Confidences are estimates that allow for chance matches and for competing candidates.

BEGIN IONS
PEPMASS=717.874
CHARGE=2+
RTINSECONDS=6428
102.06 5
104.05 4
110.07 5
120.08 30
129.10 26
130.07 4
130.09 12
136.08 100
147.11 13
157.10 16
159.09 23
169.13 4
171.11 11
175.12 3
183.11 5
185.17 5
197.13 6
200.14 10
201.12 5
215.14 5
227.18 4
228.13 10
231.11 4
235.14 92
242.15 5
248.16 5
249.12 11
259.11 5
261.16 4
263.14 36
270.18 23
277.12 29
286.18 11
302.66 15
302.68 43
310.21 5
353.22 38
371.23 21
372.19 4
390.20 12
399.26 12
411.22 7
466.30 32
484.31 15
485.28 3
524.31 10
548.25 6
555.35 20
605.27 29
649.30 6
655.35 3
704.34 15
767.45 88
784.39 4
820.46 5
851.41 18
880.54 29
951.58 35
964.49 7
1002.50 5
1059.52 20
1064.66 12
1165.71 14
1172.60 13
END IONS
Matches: {"YVLGAFEMLYTK": "more likely than not", "YLVGAFEMLYTK": "less likely"}
Neutral mass: 1433.733 Da
Fragment assignments, assuming the first:
| m/z | ion |
|---|---|
| 136.08 | immonium Y |
| 235.14 | a2 |
| 263.14 | b2 |
| 120.08 | immonium F |
| 129.10 | y1-H2O |
| 270.18 | int(VLG) |
| 1059.52 | y9 |
| 1172.60 | y10 |
| 147.11 | y1 |
| 130.09 | y1-NH3 |
| 524.31 | y4 |
| 411.22 | y3 |
| 1002.50 | y8 |
| 248.16 | y2 |
| 102.06 | immonium E |
| 242.15 | int(LGA) |
| 104.05 | immonium M |
| 784.39 | y6 |
| 655.35 | y5 |

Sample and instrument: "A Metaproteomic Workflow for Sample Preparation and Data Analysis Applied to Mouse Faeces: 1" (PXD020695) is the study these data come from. Faecal microbial cells extracted in phosphate/Tween buffer, SDS lysis with bead beating, acetone/methanol precipitation, LysC/trypsin digestion, C18 StageTips; EASY-nLC 1200 with 20 cm C18 column, 113 min gradient, Q Exactive HF top-12 DDA with HCD. Experimental condition: organism: mouse gut metagenome; material: faeces. Digest: trypsin. MS/MS on Q Exactive HF, fragmentation by HCD.